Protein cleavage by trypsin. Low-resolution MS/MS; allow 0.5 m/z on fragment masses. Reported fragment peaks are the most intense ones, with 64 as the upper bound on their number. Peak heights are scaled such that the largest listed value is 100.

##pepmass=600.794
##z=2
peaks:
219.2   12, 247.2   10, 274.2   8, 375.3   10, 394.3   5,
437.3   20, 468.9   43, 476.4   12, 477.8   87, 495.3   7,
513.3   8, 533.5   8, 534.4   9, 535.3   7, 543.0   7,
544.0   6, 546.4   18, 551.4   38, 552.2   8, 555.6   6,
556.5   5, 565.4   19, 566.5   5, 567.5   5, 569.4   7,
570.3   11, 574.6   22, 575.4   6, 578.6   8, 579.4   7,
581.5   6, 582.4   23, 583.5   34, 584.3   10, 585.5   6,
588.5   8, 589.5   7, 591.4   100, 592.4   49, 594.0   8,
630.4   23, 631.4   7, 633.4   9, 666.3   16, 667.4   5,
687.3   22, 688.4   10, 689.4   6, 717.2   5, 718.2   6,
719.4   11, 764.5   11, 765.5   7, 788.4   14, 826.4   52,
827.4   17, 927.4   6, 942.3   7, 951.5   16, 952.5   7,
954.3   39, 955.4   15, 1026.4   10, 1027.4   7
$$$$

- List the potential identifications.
  VFQC[Carbamidomethyl]TQYVR
Certainty: 0.99

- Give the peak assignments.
  591.4 is precursor-H2O^2; 477.8 is y7^2; 826.4 is y6; 468.9 is y7-H2O^2; 954.3 is y7; 551.4 is y8^2; 437.3 is y3; 565.4 is y4; 827.4 is y6+i; 666.3 is y5; 955.4 is y7+i; 219.2 is a2; 764.5 is b6; 1026.4 is b8; 247.2 is b2; 375.3 is b3; 274.2 is y2; 1027.4 is b8+i; 535.3 is b4; 927.4 is b7; 566.5 is y4+i; 667.4 is y5+i

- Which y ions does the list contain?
  y2, y3, y4, y5, y6, y7 and y8.